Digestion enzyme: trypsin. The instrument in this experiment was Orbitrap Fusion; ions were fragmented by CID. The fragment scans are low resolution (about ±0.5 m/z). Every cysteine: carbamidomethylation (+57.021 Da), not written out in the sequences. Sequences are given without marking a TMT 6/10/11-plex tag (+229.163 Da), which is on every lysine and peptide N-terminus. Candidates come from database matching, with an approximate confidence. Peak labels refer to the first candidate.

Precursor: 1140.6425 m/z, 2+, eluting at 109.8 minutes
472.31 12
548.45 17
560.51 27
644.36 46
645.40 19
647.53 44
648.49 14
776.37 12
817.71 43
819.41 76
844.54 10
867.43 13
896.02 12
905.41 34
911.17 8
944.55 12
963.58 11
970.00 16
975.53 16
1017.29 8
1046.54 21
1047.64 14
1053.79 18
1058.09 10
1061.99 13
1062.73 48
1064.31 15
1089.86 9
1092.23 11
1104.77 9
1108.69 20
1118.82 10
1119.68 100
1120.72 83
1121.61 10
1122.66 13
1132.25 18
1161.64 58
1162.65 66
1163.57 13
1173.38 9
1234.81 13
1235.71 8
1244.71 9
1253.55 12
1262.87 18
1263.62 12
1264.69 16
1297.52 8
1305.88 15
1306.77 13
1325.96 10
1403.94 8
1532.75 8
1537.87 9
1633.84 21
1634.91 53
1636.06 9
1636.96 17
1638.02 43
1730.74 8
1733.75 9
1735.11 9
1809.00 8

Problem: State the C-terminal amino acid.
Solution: Lysine (K).

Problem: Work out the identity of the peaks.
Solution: 548.45 (y(3) +TAK) | 647.53 (y(4) +V) | 1119.68 (y(6) +KD) | 1234.81 (y(7) +D) | 1305.88 (y(8) +A) | 1636.96 (y(11) +MSL) | 819.41 (y(11)^2) | 1809.00 (y(13) +GD) | 905.41 (y(13)^2) | 970.00 (y(14)^2 +E) | 472.31 (b(2) +LE) | 644.36 (b(4) +GD) | 975.53 (b(7) +MSL) | 1046.54 (b(8) +A) | 1161.64 (b(9) +D) | 1633.84 (b(11) +KD) | 817.71 (b(11)^2) | 896.02 (y(13)-H2O^2) | 844.54 (b(6)-H2O) | 645.40 (b(4) M+1) | 648.49 (y(4) M+1) | 1047.64 (b(8) M+1) | 1120.72 (y(6) M+1) | 1235.71 (y(7) M+1) | 1306.77 (y(8) M+1)

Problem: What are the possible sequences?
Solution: LEGDMSLADKDVTAK (firm)

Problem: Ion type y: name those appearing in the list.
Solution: y3, y4, y6, y7, y8, y11, y13 and y14.

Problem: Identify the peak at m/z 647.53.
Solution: Peak m/z 647.53 -> y(4): the last 4 residues (VTAK), charge 1+.

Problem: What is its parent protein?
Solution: Protein AHNAK2 (AHNAK2, Q8IVF2), residues 2300 to 2314.